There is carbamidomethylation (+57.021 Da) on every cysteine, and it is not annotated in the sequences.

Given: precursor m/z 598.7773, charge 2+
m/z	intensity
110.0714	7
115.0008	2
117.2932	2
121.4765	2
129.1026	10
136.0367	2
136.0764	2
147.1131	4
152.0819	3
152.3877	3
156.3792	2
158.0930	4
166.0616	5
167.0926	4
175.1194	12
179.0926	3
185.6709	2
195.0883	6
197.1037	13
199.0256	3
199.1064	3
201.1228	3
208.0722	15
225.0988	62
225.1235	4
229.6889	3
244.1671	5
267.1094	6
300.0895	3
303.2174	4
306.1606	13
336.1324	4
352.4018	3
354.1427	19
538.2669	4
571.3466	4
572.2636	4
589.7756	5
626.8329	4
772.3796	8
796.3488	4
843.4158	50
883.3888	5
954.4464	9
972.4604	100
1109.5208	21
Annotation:
- H immonium, 110.07
- y1-NH3, 158.09
- y1, 175.12
- a2, 197.10
- b2, 225.10
- internal HE, 267.11
- y2, 306.16
- b3-H2O, 336.13
- b3, 354.14
- p-H2O 2+, 589.78
- y6, 772.38
- y7, 843.42
- y8-H2O, 954.45
- y8, 972.46
- y9, 1109.52
Top hit: SHEAQVQE(-h2o)MR
Reliability: 85%
Other contenders: -
Modifications: dehydration on E8
Molecular formula: C48H77N17O17S
Precursor mass error: -0.3 ppm
Intensity explained: 73%

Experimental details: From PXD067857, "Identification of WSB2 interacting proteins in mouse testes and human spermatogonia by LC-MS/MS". The study's record names Homo sapiens and Mus musculus. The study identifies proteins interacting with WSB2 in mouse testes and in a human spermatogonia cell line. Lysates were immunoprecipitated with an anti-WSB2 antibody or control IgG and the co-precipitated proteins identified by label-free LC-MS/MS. Sample details: material: testis lysate; treatment: control IgG pull-down. Cleavage enzyme: trypsin. Analysis was carried out on Orbitrap Fusion Lumos. Fragment m/z values are singly charged equivalents where a charge could be assigned, and as recorded otherwise.